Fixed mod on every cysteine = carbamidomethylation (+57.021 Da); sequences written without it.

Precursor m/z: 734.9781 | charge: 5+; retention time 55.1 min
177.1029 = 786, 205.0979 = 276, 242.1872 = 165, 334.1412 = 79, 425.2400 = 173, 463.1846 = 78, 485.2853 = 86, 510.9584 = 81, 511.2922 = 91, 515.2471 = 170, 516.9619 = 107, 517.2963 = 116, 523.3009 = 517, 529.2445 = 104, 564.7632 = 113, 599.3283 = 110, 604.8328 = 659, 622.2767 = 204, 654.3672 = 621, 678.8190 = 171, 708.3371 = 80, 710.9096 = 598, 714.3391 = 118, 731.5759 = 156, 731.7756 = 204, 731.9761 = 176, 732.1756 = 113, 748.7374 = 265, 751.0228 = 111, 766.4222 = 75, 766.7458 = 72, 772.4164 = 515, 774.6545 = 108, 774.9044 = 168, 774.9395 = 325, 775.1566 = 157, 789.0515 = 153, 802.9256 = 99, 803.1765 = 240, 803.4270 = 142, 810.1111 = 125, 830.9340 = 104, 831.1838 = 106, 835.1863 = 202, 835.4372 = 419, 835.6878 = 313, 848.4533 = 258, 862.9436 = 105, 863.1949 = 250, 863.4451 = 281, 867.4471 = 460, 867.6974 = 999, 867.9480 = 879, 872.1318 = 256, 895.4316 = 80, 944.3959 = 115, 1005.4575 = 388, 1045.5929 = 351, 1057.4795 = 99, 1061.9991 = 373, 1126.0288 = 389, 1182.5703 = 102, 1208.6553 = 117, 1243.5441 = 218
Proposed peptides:
1. GFEEICHALADIATTHQDIQIVYPVHLNPNVR 0.99
Mass error: +4.9 ppm
Bond coverage: 18 of 31
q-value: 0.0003
Order taken from the database: G1-F2, I5-A8, T14-D18, P24-V25, H26-L27, P29-R32
Labelled peaks: 485.2853 is y4 | 599.3283 is y5 | 425.2400 is y7^2+ | 1045.5929 is y9 | 523.3009 is y9^2+ | 1208.6553 is y10 | 604.8328 is y10^2+ | 654.3672 is y11^2+ | 710.9096 is y12^2+ | 774.9395 is y13^2+ | 516.9619 is y13^3+ | 748.7374 is y19^3+ | 772.4164 is y20^3+ | 810.1111 is y21^3+ | 848.4533 is y22^3+ | 872.1318 is y23^3+ | 205.0979 is b2 | 334.1412 is b3 | 463.1846 is b4 | 944.3959 is b8 | 1057.4795 is b9 | 529.2445 is b9^2+ | 564.7632 is b10^2+ | 1243.5441 is b11 | 622.2767 is b11^2+ | 678.8190 is b12^2+ | 714.3391 is b13^2+ | 1005.4575 is b18^2+ | 1061.9991 is b19^2+ | 708.3371 is b19^3+ | 1126.0288 is b20^2+ | 751.0228 is b20^3+ | 1182.5703 is b21^2+ | 766.4222 is y13-NH3^2+ | 177.1029 is a2 | 731.5759 is precursor-NH3^5+ | 517.2963 is y13^3+ isotope | 731.7756 is precursor-NH3^5+ isotope | 731.9761 is precursor-NH3^5+ 2nd isotope | 732.1756 is precursor-NH3^5+ 3rd isotope

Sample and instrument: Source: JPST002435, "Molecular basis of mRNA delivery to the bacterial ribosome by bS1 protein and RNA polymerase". Organism of origin: Escherichia coli. The study examines how the 30S ribosomal subunit is recruited to mRNAs by ribosomal protein bS1 and RNA polymerase, combining cryo-EM, single-molecule fluorescence and whole-cell cross-linking mass spectrometry. These runs are peptide size-exclusion fractions of one cross-linked E. coli sample enriched by RNA polymerase (RpoB) pull-down, each injected once or twice. Sample details: fraction: peptide SEC fraction 5. The digesting enzyme was trypsin. For these measurements the instrument was Orbitrap Fusion Lumos and fragmentation was done by HCD.